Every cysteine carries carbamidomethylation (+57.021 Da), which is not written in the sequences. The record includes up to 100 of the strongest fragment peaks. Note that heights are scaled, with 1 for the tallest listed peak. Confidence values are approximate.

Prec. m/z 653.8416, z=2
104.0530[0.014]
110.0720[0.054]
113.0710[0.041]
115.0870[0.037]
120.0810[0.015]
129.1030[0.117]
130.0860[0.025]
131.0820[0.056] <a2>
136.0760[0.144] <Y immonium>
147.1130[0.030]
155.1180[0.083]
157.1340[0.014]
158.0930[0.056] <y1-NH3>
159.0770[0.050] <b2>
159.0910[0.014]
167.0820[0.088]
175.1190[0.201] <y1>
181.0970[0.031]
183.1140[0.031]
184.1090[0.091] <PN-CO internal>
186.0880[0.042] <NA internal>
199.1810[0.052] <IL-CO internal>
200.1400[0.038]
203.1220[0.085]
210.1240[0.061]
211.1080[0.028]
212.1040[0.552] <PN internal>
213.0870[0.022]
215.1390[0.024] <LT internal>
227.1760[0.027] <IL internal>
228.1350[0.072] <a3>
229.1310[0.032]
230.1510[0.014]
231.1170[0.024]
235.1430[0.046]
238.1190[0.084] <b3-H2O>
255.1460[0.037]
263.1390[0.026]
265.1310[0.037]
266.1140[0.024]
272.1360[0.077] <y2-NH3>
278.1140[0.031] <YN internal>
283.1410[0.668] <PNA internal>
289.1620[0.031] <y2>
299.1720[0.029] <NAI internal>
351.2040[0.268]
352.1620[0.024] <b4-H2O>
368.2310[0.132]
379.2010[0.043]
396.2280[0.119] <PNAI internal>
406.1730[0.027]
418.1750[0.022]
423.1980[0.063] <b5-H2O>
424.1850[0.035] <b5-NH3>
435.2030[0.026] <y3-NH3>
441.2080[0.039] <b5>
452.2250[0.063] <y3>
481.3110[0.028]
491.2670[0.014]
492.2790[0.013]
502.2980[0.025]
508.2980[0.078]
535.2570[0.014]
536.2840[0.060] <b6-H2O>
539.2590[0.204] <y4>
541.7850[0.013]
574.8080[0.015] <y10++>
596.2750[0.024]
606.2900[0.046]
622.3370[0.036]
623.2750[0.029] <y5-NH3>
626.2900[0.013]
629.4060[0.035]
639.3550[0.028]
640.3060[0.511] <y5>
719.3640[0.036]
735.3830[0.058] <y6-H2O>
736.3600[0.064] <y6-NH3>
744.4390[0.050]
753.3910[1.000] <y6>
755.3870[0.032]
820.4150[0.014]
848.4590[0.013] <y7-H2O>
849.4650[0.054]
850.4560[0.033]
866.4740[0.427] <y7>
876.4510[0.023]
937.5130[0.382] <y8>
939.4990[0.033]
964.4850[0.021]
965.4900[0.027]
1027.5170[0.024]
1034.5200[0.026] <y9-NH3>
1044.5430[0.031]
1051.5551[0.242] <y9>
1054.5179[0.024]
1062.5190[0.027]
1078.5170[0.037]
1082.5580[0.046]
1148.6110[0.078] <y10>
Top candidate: GTPNAILTSYNR (almost certain, 99%)
Precursor error: +0.7 ppm; Share of listed intensity explained: 70%; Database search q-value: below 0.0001; Organism: Neurospora crassa; Measured neutral mass: 1305.669 Da; Order not fixed by the main ion series: G1-T2

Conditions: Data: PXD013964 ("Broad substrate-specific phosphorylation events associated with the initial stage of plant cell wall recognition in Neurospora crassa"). Taxonomy: Neurospora crassa. Conditions of this sample: strain: FGSC 2489; genotype: wild type; medium: Vogel's salts, pre-grown on 2% sucrose; treatment: D-xylose; dose: 2 mM; time: 2 minute. Cleavage enzyme: trypsin. Recorded on Q Exactive.